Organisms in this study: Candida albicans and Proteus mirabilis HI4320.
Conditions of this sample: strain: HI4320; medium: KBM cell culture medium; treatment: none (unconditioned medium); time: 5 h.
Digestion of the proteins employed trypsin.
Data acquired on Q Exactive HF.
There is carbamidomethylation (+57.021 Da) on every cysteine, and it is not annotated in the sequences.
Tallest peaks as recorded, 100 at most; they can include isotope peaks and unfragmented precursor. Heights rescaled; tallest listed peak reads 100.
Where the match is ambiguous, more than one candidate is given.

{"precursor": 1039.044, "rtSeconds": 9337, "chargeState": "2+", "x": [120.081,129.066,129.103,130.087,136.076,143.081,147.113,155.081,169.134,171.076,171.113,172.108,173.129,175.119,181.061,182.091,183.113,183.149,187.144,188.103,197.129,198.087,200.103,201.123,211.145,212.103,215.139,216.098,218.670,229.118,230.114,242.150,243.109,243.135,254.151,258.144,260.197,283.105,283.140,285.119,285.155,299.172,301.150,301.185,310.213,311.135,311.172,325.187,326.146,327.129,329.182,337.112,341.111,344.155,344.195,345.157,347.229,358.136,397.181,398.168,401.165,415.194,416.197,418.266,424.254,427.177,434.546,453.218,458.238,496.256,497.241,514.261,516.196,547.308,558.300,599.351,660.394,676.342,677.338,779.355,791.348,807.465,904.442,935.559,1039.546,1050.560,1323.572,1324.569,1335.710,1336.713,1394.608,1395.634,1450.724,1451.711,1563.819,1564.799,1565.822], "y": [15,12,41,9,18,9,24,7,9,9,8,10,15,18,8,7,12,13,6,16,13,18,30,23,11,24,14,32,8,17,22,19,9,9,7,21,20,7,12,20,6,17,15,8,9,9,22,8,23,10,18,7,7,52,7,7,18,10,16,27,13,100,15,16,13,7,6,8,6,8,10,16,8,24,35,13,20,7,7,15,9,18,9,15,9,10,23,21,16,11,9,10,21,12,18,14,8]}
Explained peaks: imm. F (120.08), y1-H2O (129.10), y1-NH3 (130.09), y1 (147.11), int(AV) (171.11), int(QA-CO) (172.11), int(SL-CO) (173.13), int(SL-H2O) (183.11), a2 (188.10), b2-H2O (198.09), int(QA) (200.10), int(SL) (201.12), int(TQ-H2O) (212.10), int(IE-CO) (215.14), b2 (216.10), int(LD) (229.12), int(TQ) (230.11), int(IE) (243.14), y2 (260.20), int(TQA-H2O) (283.14), int(QAV) (299.17), int(TQA) (301.15), b3-H2O (326.15), b3-NH3 (327.13), b3 (344.16), b3 isotope (345.16), y3 (347.23), b4-H2O (397.18), b4-NH3 (398.17), int(LDGD) (401.17), b4 (415.19), b4 isotope (416.20), y4 (418.27), b5-H2O (496.26), b5-NH3 (497.24), b5 (514.26), y5 (547.31), y6 (660.39), y7 (807.47), y8 (935.56), y12 (1335.71), y12 isotope (1336.71), y13 (1450.72), y14 (1563.82)
Possible peptides: {"NTQAVLDGDLDKFIEASLK": "near certain"}
Mods: none
Bonds covered: 14 of 18
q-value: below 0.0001
Protein match: Peptide chain release factor 2 (prfB, B4F0M7)
Location: 344-362
Protein's organism: Proteus mirabilis